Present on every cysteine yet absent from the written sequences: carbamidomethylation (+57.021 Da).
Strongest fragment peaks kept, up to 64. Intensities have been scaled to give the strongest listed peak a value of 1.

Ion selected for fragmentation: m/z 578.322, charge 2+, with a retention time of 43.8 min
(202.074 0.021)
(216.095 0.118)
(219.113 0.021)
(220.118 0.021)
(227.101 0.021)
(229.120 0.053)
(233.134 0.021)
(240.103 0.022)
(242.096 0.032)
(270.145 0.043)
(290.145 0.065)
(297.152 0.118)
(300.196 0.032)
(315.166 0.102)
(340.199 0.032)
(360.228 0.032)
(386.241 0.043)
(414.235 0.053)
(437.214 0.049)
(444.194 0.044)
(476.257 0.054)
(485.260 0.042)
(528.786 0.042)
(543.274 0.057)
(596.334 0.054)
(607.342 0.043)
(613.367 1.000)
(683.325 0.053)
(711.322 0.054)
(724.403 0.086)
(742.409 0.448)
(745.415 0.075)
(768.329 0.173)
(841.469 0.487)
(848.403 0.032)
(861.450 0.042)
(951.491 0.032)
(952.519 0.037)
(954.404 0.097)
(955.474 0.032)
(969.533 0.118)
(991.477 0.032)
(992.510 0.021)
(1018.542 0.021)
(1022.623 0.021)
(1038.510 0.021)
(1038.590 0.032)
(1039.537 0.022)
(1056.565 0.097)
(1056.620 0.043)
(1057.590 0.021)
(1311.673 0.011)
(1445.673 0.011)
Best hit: VSQVEPLLDR [secure, 99%]
Modified residues: none | Molecular formula: C50H86N14O17 | Monoisotopic mass: 1154.6295 Da | Explained intensity: 69% | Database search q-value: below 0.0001 | Residues the ladder does not order: P6-L8, D9-R10
Assigned peaks: int SQ (216.095), int EP (227.101), int VE (229.120), y2 (290.145), b3-H2O (297.152), b3 (315.166), a4 (386.241), b4 (414.235), y9(2+) (528.786), b5 (543.274), y5-NH3 (596.334), y5 (613.367), y6-H2O (724.403), y6 (742.409), y7 (841.469), y8-NH3 (952.519), y8 (969.533), y9-NH3 (1039.537), y9 (1056.565)

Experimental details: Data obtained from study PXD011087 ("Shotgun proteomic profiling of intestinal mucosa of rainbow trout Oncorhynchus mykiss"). The biological material was derived from Oncorhynchus mykiss. Rainbow trout were bath-exposed to Yersinia ruckeri biotype 1 (CSF007-82) or biotype 2 (A7959-11), or mock-exposed to sterile broth, and the posterior intestinal mucosa was sampled to profile proteome changes. Pools of three fish form three biological replicates per group; these runs are the information-dependent acquisition runs at 3 days post exposure. Experimental condition: material: posterior intestinal mucosa; treatment: Yersinia ruckeri biotype 1 (CSF007-82) bath exposure; time: 3 days post exposure; extract: FASP tryptic digest. Proteins were subjected to digestion with trypsin. Acquisition instrument: TripleTOF 5600.